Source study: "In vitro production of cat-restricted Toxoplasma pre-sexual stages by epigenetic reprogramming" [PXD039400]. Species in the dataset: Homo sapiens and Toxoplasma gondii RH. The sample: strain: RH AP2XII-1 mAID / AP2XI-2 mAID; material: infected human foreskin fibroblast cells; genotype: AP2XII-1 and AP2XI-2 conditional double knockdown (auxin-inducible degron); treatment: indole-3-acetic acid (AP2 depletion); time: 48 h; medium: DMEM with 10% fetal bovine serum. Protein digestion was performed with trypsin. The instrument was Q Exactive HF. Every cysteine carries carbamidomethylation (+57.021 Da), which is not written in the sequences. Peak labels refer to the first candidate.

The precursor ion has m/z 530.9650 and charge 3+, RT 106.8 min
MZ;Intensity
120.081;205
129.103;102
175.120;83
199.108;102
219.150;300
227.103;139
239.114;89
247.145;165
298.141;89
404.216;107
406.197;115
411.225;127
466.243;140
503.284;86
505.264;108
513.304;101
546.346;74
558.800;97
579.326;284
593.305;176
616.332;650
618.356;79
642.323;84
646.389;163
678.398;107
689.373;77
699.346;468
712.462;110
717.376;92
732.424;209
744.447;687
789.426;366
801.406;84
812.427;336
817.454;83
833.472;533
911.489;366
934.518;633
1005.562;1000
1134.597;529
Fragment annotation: imm. F 120.08, y1-H2O 129.10, internal PE-CO 199.11, a2 219.15, internal PE 227.10, b2 247.15, internal PEA 298.14, y4 404.22, y12(3+) 411.23, y10(2+) 503.28, y11-H2O(2+) 558.80, y12(2+) 616.33, y7 732.42, y8 833.47, y9 934.52, y10 1005.56, y11 1134.60
Best hit: FVLPEATTSLKDAAK
Confidence: 0.99
Close rivals: none close
Mods: none
Bonds covered: 8 of 14
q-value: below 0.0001
Source protein: Protein disulfide-isomerase (BN1205_009420, A0A0F7UU04)
Position in protein: 308-322
Species: Toxoplasma gondii
Precursor neutral mass: 1589.873 Da
Residues the ladder does not order: F1-V2, S9-K11, D12-K15